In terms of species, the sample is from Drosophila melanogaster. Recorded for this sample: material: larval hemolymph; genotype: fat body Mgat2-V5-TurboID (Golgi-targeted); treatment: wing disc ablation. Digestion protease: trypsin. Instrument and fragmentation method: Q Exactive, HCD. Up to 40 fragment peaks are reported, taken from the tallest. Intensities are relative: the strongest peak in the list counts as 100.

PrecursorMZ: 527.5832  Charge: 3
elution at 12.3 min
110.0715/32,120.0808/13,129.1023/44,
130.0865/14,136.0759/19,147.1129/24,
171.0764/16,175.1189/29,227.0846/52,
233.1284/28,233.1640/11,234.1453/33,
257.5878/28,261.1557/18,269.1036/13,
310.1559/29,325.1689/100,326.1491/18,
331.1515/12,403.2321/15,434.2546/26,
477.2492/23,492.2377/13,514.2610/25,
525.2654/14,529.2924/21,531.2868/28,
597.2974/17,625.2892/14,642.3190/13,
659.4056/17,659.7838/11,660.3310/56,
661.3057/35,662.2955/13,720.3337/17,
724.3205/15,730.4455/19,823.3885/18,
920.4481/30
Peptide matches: {"KQQEM[+15.9949]PYEQVER": 0.99}
Monoisotopic mass: 1579.7301 Da
Precursor error: -1.4 ppm
Intensity explained: 32%
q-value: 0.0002
Species: Drosophila melanogaster
Order not fixed by the main ion series: K1-E4, V10-E11
What each peak is: b2-H2O(2+) 120.0808, imm. Y 136.0759, y1 175.1189, b5(2+) 331.1515, y3 403.2321, b4 514.2610, y4 531.2868, b5-CH4SO 597.2974, y5-H2O 642.3190, y5 660.3310, b5 661.3057, y6 823.3885, y7 920.4481